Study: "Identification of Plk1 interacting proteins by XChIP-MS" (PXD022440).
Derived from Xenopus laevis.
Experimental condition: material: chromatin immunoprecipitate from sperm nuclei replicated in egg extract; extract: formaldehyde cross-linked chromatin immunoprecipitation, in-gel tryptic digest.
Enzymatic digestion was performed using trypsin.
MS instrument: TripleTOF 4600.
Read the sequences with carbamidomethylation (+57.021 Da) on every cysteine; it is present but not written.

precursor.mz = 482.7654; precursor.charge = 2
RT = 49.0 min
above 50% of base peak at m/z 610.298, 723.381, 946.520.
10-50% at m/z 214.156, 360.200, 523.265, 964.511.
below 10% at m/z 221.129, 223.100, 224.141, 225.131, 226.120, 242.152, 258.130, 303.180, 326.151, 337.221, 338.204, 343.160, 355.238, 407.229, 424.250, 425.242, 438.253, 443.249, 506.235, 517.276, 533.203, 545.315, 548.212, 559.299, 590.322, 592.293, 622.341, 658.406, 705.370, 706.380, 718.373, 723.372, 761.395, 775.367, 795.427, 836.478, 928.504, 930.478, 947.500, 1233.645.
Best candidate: QILSYGQR - near certain, 99%
Modified residues: none; Elemental formula: C42H69N13O13; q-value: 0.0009; Precursor neutral mass: 963.516 Da
Marked peaks:
- y6, 723.381
- y5, 610.298
- y4, 523.265
- y3, 360.200
- a2, 214.156
- y4-NH3, 506.235
- b2-H2O, 224.141
- b4-NH3, 425.242
- y7, 836.478
- b2, 242.152
- b3-NH3, 338.204
- y2, 303.180
- y5-H2O, 592.293
- y6-H2O, 705.370
- b3-H2O, 337.221
- b3, 355.238
- b4-H2O, 424.250